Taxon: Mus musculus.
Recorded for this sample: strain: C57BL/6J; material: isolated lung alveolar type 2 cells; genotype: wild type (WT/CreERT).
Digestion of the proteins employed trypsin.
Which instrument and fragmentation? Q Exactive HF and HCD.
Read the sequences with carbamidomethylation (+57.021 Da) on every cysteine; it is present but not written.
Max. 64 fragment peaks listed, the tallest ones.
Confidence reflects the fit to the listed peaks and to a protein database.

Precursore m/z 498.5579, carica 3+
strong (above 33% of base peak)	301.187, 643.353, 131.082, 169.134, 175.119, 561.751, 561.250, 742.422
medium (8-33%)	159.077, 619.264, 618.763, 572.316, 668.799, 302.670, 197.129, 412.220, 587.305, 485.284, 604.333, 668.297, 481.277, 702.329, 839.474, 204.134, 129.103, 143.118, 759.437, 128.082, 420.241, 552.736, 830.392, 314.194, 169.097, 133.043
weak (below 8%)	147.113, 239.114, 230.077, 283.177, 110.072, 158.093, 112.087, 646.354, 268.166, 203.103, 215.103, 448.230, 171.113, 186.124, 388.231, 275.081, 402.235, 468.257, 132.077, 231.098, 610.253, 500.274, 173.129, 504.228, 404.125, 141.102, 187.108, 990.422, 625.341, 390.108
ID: SAVDNCQDSWRR
Confidence in the match: 0.99
Not ruled out: none found
Modifications: only the fixed ones; Chemical formula: C59H92N22O22S; Matched intensity: 45%; Cleavages seen: 6 of 11; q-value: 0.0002; Protein: 6-phosphogluconate dehydrogenase, decarboxylating (Pgd, Q9DCD0); Order not shown by the fragments: S1-A2, C6-D8, S9-R11
Labelled peaks: R-NH3 immonium = 112.087, a2 = 131.082, C(cam) immonium = 133.043, y1-NH3 = 158.093, b2 = 159.077, y1 = 175.119, y4^2 = 302.670, y2-NH3 = 314.194, DNC internal = 390.108, CQD internal = 404.125, y3-NH3 = 500.274, y7^2 = 504.228, y8-NH3^2 = 552.736, y8^2 = 561.250, y8^2 13C = 561.751, y4-NH3 = 587.305, y4 = 604.333, y9-NH3^2 = 610.253, y9^2 = 618.763, y9^2 13C = 619.264, y10^2 = 668.297, y10^2 13C = 668.799, y5-NH3 = 702.329, y6-NH3 = 830.392, y7-NH3 = 990.422